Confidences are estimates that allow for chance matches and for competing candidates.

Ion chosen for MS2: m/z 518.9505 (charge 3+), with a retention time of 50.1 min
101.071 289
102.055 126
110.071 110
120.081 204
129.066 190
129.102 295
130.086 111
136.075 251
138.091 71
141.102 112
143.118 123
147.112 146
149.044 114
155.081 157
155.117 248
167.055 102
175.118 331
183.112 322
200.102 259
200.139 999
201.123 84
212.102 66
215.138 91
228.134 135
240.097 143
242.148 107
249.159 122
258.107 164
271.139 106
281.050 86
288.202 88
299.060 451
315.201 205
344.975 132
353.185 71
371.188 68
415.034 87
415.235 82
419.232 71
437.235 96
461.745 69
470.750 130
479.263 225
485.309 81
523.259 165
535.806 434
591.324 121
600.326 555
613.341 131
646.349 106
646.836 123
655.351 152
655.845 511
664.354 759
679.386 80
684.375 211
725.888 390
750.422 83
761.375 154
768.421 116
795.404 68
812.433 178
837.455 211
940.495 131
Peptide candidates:
* NLQEIQQAGERLR - firm
Modifications: none
Elemental formula: C64H111N23O22
Monoisotopic mass: 1553.8274 Da
Protein match: Nuclear pore complex protein Nup93 (NUP93, Q8N1F7)
Residues: 32-44
Order not shown by the fragments: N1-L2, Q7-R11
Ions assigned:
mz,ion
101.071,Imm-Q
102.055,Imm-E
129.066,internal AG
175.118,y1
200.102,internal QA
200.139,a2
228.134,b2
240.097,internal QE-H2O
242.148,internal LQ
258.107,internal QE
288.202,y2
371.188,internal LQE
415.235,y7^2
470.750,y8-NH3^2
479.263,y8^2
535.806,y9^2
591.324,y10-H2O^2
600.326,y10^2
613.341,y5-NH3
655.351,y11-H2O^2
655.845,y11-NH3^2
664.354,y11^2
684.375,y6-NH3
812.433,y7-NH3
940.495,y8-NH3

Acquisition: The sample comes from Homo sapiens. Sample conditions: material: peripheral blood mononuclear cells; treatment: untreated control; extract: nuclear proteins; method: Q Exactive LC-MS/MS. Digestion: trypsin. Which fragmentation method? HCD.